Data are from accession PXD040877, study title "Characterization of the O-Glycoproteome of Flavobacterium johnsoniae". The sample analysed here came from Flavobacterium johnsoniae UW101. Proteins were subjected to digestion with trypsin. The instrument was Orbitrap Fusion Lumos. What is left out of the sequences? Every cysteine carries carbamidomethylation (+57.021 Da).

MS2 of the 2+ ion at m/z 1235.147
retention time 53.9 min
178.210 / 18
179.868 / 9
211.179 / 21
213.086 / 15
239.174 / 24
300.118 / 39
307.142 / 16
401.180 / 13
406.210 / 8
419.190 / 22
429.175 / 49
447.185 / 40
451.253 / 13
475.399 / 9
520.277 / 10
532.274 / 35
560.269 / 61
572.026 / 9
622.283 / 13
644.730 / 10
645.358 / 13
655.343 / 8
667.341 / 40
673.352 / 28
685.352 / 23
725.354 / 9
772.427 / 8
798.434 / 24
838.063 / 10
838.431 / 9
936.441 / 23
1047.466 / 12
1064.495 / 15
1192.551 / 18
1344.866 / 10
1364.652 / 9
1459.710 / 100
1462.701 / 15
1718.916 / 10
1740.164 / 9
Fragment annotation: y15 at 1459.710 | internal-PDSFL at 560.269 | internal-PDSF at 447.185 | b6-H2O at 667.341 | internal-PDS at 300.118 | internal-PDSFLL at 673.352 | b2 at 239.174 | b7 at 798.434 | y9 at 936.441 | b6 at 685.352 | a2 at 211.179 | y12 at 1192.551 | y2 at 307.142 | y10 at 1064.495 | internal-PD at 213.086 | y5 at 622.283 | b4 at 451.253 | y10-NH3 at 1047.466 | b5-H2O at 520.277 | y3 at 406.210
Possible identities:
1) (+26)-IVPDSFLLVPGIGAQGGSLSEVCK: toss-up